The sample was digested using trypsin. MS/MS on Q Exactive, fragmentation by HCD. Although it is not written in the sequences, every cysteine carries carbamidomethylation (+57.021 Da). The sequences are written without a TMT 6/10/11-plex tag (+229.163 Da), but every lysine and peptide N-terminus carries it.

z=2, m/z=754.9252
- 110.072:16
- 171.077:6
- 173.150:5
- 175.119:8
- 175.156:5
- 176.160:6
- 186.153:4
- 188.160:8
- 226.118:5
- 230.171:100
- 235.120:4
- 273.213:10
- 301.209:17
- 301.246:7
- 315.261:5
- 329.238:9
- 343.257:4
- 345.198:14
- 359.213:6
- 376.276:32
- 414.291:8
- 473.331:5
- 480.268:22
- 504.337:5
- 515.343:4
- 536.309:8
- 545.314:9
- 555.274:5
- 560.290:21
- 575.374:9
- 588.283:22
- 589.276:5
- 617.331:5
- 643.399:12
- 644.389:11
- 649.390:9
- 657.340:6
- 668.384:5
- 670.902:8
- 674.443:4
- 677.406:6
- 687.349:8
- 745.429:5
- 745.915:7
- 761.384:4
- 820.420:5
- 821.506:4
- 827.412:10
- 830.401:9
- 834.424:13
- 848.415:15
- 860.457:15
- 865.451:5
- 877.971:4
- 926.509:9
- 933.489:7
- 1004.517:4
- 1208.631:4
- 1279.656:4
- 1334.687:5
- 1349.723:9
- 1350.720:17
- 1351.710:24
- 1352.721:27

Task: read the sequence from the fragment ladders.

The 2+ precursor ion, m/z 754.9252, has neutral mass 1507.836 Da.

y-ion series, C-terminus onward, starting at 19.018 (water plus a proton):
y1 376.276: +357.258 = K(+229.16)
y2 536.309: +160.033 = C(+57.02)
y3 649.390: +113.081 = L/I
y5 865.451: +216.061 = possibly D + T, or E + S
y 1208.631: +343.180 = residues left unassigned
Whole peptide (MH+) minus the last y ion: 300.21 = A with the terminal +229.16

b ions read from the N-terminal end; the starting point is a proton (1.007):
b1 301.209: +300.202 = A with the terminal +229.16
b2 414.291: +113.082 = L/I
b3 515.343: +101.052 = T
b4 644.389: +129.046 = E
b5 745.429: +101.040 = T
b6 860.457: +115.028 = D
MH+ less water exceeds the last b ion by 630.38, corresponding to residues left unassigned

The matched sequence, ALTETDICK, has a theoretical mass of 1507.832 Da. Note that the steps do not separate L from I.

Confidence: 0.99
Fragment matches: 376.28 y1 +K; 536.31 y2 +C; 649.39 y3 +I; 865.45 y5 +TD; 1208.63 y8 +LTE; 301.21 b1 +A; 414.29 b2 +L; 515.34 b3 +T; 644.39 b4 +E; 745.43 b5 +T; 860.46 b6 +D; 273.21 a1; 745.92 parent-18^2; 230.17 intact tag